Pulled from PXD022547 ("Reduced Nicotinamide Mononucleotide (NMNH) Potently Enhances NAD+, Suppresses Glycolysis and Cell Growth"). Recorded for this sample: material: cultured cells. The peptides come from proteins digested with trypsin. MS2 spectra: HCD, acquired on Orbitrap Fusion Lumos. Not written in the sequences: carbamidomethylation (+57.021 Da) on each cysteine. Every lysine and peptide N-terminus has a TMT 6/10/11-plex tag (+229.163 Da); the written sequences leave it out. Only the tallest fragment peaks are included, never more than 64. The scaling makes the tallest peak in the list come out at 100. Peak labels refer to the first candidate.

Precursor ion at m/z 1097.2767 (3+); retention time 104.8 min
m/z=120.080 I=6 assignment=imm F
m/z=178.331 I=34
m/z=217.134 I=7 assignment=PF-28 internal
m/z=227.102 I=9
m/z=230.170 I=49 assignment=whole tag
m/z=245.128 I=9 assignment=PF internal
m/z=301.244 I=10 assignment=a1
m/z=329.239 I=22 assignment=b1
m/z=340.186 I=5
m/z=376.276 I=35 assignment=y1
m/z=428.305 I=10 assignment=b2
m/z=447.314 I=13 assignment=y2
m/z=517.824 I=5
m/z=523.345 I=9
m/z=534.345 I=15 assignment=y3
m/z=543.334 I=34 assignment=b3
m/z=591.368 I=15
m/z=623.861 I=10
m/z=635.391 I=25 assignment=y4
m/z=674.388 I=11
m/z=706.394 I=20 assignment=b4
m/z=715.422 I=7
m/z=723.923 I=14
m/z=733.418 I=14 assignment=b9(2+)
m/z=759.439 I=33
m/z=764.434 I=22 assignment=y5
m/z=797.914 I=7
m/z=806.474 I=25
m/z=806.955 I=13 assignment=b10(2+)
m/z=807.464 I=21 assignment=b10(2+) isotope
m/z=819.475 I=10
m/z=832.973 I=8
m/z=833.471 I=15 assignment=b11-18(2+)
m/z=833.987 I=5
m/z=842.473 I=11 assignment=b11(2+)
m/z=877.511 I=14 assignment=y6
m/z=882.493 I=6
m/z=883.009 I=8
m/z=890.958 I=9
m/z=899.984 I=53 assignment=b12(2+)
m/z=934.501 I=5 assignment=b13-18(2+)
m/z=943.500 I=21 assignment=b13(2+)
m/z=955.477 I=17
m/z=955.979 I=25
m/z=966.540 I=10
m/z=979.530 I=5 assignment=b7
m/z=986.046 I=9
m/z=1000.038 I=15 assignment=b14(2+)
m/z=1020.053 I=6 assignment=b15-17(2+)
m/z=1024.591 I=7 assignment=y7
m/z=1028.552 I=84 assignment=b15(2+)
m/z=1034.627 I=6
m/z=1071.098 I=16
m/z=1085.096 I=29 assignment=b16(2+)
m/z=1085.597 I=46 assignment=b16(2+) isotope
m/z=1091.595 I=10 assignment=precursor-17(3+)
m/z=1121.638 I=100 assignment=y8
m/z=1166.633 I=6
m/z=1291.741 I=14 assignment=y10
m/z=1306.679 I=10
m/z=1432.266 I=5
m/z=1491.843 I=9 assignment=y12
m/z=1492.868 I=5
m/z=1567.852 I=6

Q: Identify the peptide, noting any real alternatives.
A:
1) VVDYTTAKEFADSLGIPFLETSAK, near certain, 99%

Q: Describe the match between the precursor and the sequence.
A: Theoretical m/z = 1097.2773, thus error = -0.6 ppm.